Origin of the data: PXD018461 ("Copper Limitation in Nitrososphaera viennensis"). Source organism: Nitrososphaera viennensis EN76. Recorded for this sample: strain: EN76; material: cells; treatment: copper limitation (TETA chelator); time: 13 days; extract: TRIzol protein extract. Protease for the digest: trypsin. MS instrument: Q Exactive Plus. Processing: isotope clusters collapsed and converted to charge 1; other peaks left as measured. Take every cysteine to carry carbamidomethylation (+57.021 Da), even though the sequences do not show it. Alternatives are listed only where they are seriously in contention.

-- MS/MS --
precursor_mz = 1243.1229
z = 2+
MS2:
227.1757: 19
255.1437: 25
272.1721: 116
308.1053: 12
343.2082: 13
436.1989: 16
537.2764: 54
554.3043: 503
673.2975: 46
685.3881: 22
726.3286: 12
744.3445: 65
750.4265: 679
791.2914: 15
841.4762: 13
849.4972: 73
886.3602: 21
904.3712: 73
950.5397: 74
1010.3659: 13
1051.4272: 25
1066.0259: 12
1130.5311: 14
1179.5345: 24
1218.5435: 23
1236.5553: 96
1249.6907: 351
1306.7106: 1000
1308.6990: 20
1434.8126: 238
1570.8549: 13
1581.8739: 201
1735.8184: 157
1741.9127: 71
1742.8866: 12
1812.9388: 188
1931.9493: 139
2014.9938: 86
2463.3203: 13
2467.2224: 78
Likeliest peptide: LLEDSDACFKGPTTTVPVPNAPR
ID confidence: 99%
Lower-ranked matches: none in contention
PTMs: only the fixed ones
Calculated mass: 2484.2319 Da
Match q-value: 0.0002
From protein: Putative isocitrate/isopropylmalate dehydrogenase (icd, A0A060HKT0)
Organism: Nitrososphaera viennensis
Measured neutral mass: 2484.231 Da
Order not shown by the fragments: E3-D4, S5-D6, P12-T14, P17-V18, P19-N20, P22-R23
Marked peaks:
- 1306.71: y13
- 750.43: y7
- 554.30: y5
- 1249.69: y12
- 1434.81: y14
- 1581.87: y15
- 1812.94: y17
- 1735.82: b16
- 1931.95: b18
- 272.17: y2
- 1236.56: b11
- 2014.99: y19
- 950.54: y9
- 849.50: y8
- 904.37: b8
- 1741.91: y16
- 744.34: b7
- 537.28: y5-NH3
- 673.30: b6
- 255.14: y2-NH3
- 1179.53: b10
- 1218.54: b11-H2O
- 886.36: b8-H2O
- 227.18: b2
- 436.20: int CFK
- 343.21: y3
- 726.33: b7-H2O
- 308.11: int CF